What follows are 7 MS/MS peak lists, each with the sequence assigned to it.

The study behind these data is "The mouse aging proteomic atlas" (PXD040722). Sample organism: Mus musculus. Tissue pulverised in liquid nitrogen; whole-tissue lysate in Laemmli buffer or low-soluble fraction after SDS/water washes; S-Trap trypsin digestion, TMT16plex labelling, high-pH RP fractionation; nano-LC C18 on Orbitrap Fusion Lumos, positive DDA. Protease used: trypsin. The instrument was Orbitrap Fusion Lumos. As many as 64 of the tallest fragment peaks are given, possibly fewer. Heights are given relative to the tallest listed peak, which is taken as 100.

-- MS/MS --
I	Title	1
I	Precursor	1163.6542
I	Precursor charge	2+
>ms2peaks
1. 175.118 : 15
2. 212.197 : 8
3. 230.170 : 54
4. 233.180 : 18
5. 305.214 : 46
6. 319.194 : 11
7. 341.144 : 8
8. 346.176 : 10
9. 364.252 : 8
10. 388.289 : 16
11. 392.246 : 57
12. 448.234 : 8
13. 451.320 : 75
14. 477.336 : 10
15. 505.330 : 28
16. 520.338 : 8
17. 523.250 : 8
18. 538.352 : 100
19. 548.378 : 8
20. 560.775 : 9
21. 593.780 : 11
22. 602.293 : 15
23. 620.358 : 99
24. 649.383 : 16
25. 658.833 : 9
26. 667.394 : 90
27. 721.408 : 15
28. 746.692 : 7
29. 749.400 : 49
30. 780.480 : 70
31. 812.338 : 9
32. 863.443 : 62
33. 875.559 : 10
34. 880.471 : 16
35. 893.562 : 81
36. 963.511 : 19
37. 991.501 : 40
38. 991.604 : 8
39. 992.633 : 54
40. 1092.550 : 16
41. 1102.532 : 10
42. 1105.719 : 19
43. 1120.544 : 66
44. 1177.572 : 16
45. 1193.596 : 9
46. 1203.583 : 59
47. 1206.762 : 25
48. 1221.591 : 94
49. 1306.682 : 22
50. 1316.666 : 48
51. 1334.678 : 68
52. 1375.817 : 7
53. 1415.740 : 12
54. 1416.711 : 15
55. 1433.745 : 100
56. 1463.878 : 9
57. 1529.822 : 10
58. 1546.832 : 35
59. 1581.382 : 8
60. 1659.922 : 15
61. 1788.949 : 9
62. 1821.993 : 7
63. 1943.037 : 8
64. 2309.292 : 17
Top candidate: (+304.21)-SLDENQETIVLLESK(+304.21) (99%)
Modifications: a TMTpro tag on the N-terminus and a TMTpro tag on K15
Monoisotopic mass: 2325.2925 Da
Mass error: +0.6 ppm
Peak annotations:
| m/z | ion |
|---|---|
| 451.32 | y1+ |
| 538.35 | y2+ |
| 667.39 | y3+ |
| 780.48 | y4+ |
| 893.56 | y5+ |
| 992.63 | y6+ |
| 1105.72 | y7+ |
| 1206.76 | y8+ |
| 392.25 | b1+ |
| 505.33 | b2+ |
| 620.36 | b3+ |
| 749.40 | b4+ |
| 863.44 | b5+ |
| 991.50 | b6+ |
| 1120.54 | b7+ |
| 1221.59 | b8+ |
| 1334.68 | b9+ |
| 1433.75 | b10+ |
| 1546.83 | b11+ |
| 1659.92 | b12+ |
| 1788.95 | b13+ |
| 520.34 | y2-H2O+ |
| 649.38 | y3-H2O+ |
| 875.56 | y5-H2O+ |
| 1102.53 | b7-H2O+ |
| 1203.58 | b8-H2O+ |
| 1316.67 | b9-H2O+ |
| 1415.74 | b10-H2O+ |
| 1416.71 | b10-NH3+ |
| 364.25 | a1+ |
| 477.34 | a2+ |
| 721.41 | a4+ |
| 963.51 | a6+ |
| 1092.55 | a7+ |
| 1193.60 | a8+ |
| 1306.68 | a9+ |
| 305.21 | intact tag |

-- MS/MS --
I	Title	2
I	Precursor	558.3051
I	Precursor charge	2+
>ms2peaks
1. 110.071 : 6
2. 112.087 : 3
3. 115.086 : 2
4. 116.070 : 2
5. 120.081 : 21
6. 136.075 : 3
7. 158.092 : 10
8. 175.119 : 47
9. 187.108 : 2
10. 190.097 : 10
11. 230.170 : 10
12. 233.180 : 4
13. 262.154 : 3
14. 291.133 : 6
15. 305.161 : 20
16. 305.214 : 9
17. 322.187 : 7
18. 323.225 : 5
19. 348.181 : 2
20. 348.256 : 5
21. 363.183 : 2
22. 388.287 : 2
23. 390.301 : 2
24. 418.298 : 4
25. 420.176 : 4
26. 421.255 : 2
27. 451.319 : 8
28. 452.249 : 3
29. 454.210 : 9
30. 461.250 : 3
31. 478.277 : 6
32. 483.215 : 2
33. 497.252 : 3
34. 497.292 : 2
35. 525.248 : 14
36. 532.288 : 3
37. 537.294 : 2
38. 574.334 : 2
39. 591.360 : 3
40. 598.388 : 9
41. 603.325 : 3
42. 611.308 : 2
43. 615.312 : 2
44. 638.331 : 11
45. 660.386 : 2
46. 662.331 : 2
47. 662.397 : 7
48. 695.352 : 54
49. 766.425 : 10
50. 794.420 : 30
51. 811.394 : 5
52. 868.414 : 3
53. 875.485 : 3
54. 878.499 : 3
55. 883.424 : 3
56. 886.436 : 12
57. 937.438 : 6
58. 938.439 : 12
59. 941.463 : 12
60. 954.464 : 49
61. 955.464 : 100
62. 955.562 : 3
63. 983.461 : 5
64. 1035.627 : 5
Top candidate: [+304.2071]-C[+45.9877]ALGVFR (90%)
Peak annotations:
| m/z | ion |
|---|---|
| 175.12 | y1+ |
| 322.19 | y2+ |
| 421.26 | y3+ |
| 478.28 | y4+ |
| 591.36 | y5+ |
| 662.40 | y6+ |
| 454.21 | b1+ |
| 525.25 | b2+ |
| 638.33 | b3+ |
| 695.35 | b4+ |
| 794.42 | b5+ |
| 158.09 | y1-NH3+ |
| 305.16 | y2-NH3+ |
| 461.25 | y4-NH3+ |
| 574.33 | y5-NH3+ |
| 497.25 | a2+ |
| 766.43 | a5+ |
| 112.09 | imm(R-NH3) |
| 120.08 | imm(F) |
| 305.21 | intact tag |

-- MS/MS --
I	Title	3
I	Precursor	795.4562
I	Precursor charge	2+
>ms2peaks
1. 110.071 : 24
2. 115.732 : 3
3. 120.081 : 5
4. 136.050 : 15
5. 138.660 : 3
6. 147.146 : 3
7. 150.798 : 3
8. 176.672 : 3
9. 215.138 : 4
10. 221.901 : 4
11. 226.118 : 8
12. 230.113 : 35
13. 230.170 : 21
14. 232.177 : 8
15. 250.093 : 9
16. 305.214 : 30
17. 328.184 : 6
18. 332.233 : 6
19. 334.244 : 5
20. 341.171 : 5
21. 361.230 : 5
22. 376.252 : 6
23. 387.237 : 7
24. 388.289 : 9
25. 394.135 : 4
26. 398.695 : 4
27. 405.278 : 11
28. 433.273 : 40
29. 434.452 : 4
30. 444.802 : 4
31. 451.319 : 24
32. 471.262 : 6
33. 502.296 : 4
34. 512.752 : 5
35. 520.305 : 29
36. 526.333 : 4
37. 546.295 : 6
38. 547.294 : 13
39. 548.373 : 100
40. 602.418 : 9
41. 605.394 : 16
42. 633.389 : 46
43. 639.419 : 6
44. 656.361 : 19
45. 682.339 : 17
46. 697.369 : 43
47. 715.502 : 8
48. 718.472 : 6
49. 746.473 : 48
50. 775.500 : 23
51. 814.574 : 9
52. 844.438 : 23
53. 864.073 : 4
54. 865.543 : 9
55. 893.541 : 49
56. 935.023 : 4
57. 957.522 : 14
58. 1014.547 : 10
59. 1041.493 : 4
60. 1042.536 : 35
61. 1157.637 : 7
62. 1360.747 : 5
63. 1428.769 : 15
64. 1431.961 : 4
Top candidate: [+304.2071]-QSLLFC[+45.9877]PK[+304.2071] (90%)
Peak annotations:
| m/z | ion |
|---|---|
| 451.32 | y1+ |
| 548.37 | y2+ |
| 697.37 | y3+ |
| 844.44 | y4+ |
| 957.52 | y5+ |
| 1157.64 | y7+ |
| 433.27 | b1+ |
| 520.31 | b2+ |
| 633.39 | b3+ |
| 746.47 | b4+ |
| 893.54 | b5+ |
| 1042.54 | b6+ |
| 502.30 | b2-H2O+ |
| 405.28 | a1+ |
| 605.39 | a3+ |
| 865.54 | a5+ |
| 1014.55 | a6+ |
| 120.08 | imm(F) |
| 305.21 | intact tag |

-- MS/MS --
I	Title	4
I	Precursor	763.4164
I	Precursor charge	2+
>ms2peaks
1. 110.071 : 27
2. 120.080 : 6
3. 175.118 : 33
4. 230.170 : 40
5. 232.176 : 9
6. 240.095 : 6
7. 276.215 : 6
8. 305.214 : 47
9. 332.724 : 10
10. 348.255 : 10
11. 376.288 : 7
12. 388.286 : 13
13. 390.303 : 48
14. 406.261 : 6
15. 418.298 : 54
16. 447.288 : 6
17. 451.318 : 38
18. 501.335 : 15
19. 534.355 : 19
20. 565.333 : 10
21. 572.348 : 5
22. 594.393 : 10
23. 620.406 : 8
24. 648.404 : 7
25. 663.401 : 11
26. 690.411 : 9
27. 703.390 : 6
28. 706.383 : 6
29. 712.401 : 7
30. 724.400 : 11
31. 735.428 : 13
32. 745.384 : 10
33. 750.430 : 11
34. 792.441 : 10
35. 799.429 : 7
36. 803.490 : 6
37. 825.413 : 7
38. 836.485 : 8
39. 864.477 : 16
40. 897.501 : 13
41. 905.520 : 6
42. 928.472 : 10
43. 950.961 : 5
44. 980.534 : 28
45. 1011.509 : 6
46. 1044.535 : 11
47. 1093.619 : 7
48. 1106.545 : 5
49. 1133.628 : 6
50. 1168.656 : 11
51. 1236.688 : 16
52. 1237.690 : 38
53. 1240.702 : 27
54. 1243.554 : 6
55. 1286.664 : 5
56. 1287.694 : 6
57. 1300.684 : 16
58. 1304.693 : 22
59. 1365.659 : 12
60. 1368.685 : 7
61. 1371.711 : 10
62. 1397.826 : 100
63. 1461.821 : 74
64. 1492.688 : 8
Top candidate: (+304.21)-IM(+15.99)FSEM(+15.99)K(+304.21) (85%) / (+304.21)-LM(+15.99)FSEM(+15.99)K(+304.21) (15%)
Mass alone cannot separate the I and L versions.
Modifications: a TMTpro tag on the N-terminus, oxidation on M2, oxidation on M6 and a TMTpro tag on K7
Monoisotopic mass: 1524.8177 Da
Mass error: +0.3 ppm
Peak annotations, taking the likeliest candidate:
| m/z | ion |
|---|---|
| 451.32 | y1+ |
| 418.30 | b1+ |
| 565.33 | b2+ |
| 712.40 | b3+ |
| 799.43 | b4+ |
| 928.47 | b5+ |
| 534.36 | y2-CH4SO+ |
| 663.40 | y3-CH4SO+ |
| 750.43 | y4-CH4SO+ |
| 897.50 | y5-CH4SO+ |
| 1044.54 | y6-CH4SO+ |
| 501.34 | b2-CH4SO+ |
| 648.40 | b3-CH4SO+ |
| 864.48 | b5-CH4SO+ |
| 1011.51 | b6-CH4SO+ |
| 390.30 | a1+ |
| 120.08 | imm(F) |
| 305.21 | intact tag |

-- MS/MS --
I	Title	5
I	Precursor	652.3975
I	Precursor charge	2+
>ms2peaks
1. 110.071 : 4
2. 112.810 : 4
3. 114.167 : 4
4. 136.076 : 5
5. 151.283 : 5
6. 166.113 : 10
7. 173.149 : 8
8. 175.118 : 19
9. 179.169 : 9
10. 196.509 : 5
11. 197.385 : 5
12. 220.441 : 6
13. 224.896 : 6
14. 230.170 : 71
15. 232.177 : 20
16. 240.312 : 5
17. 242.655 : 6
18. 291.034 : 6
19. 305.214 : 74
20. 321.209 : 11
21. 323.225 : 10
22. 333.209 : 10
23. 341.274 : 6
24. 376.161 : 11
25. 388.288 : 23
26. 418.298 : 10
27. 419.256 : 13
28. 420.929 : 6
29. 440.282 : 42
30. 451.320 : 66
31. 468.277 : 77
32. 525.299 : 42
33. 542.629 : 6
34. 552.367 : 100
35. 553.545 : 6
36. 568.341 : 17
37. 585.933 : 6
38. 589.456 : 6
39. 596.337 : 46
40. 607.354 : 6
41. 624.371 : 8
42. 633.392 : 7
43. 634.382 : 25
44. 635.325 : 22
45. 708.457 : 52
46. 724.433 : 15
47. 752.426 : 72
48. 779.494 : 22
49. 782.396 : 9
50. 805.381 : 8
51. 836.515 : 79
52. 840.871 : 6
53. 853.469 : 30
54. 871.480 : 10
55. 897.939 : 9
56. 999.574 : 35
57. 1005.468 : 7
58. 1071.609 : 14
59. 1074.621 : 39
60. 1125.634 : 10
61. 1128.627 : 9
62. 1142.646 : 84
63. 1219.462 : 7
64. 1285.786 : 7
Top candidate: (+304.21)-YGAGVTK(+304.21) (98%)
Modifications: a TMTpro tag on the N-terminus and a TMTpro tag on K7
Monoisotopic mass: 1302.7793 Da
Mass error: +0.9 ppm
Peak annotations:
| m/z | ion |
|---|---|
| 451.32 | y1+ |
| 552.37 | y2+ |
| 708.46 | y4+ |
| 779.49 | y5+ |
| 836.52 | y6+ |
| 468.28 | b1+ |
| 525.30 | b2+ |
| 596.34 | b3+ |
| 752.43 | b5+ |
| 853.47 | b6+ |
| 440.28 | a1+ |
| 568.34 | a3+ |
| 724.43 | a5+ |
| 136.08 | imm(Y) |
| 305.21 | intact tag |

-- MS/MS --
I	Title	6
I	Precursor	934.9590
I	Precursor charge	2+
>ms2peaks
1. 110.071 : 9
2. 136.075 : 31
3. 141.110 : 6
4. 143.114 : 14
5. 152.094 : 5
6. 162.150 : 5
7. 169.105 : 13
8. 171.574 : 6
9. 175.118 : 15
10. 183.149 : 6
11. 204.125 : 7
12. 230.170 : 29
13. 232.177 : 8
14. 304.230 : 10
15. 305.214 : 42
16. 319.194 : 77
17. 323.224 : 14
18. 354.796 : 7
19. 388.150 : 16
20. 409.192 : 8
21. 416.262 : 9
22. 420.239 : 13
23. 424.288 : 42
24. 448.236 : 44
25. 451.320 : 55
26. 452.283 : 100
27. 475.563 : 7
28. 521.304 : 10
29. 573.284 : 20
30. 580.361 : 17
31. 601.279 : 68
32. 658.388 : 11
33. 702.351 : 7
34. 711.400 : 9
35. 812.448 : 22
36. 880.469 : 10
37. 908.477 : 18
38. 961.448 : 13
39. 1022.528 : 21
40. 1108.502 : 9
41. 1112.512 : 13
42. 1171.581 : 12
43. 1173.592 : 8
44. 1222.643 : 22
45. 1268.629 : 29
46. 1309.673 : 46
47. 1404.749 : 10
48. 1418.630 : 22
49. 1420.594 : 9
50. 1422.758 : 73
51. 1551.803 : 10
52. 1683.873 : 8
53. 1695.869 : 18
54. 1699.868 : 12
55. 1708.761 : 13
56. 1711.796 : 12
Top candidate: [+304.2071]-FC[+45.9877]PPLC[+45.9877]TMEK[+304.2071] (90%)
Peak annotations:
| m/z | ion |
|---|---|
| 451.32 | y1+ |
| 580.36 | y2+ |
| 711.40 | y3+ |
| 812.45 | y4+ |
| 961.45 | y5+ |
| 1171.58 | y7+ |
| 1268.63 | y8+ |
| 452.28 | b1+ |
| 601.28 | b2+ |
| 908.48 | b5+ |
| 424.29 | a1+ |
| 573.28 | a2+ |
| 880.47 | a5+ |
| 305.21 | intact tag |

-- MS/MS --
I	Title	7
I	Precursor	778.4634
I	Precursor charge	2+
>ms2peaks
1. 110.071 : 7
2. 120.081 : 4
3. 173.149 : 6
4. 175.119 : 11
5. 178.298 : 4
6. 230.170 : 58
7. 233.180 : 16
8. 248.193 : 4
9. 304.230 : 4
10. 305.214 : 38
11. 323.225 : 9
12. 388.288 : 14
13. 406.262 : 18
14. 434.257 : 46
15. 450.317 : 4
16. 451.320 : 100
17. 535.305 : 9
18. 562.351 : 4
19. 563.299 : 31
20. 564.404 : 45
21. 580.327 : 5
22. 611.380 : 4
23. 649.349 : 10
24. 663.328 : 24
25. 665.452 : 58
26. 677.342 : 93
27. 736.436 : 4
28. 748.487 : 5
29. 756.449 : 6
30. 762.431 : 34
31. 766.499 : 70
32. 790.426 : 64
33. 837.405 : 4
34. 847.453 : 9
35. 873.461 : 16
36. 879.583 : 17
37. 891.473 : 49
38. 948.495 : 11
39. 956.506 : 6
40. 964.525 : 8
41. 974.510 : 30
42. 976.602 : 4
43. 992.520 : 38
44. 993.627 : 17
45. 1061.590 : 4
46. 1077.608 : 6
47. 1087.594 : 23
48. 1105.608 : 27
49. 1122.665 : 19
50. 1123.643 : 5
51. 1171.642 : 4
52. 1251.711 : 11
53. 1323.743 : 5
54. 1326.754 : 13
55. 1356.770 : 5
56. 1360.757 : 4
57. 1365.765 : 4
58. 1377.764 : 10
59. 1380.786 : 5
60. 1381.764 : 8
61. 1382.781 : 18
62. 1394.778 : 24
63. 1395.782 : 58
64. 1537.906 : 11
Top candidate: (+304.21)-EENITTLK(+304.21) (99%)
Modifications: a TMTpro tag on the N-terminus and a TMTpro tag on K8
Monoisotopic mass: 1554.9114 Da
Mass error: +0.5 ppm
Peak annotations:
| m/z | ion |
|---|---|
| 451.32 | y1+ |
| 564.40 | y2+ |
| 665.45 | y3+ |
| 766.50 | y4+ |
| 879.58 | y5+ |
| 993.63 | y6+ |
| 1122.67 | y7+ |
| 434.26 | b1+ |
| 563.30 | b2+ |
| 677.34 | b3+ |
| 790.43 | b4+ |
| 891.47 | b5+ |
| 992.52 | b6+ |
| 1105.61 | b7+ |
| 748.49 | y4-H2O+ |
| 976.60 | y6-NH3+ |
| 873.46 | b5-H2O+ |
| 974.51 | b6-H2O+ |
| 1087.59 | b7-H2O+ |
| 406.26 | a1+ |
| 535.31 | a2+ |
| 649.35 | a3+ |
| 762.43 | a4+ |
| 964.53 | a6+ |
| 1077.61 | a7+ |
| 305.21 | intact tag |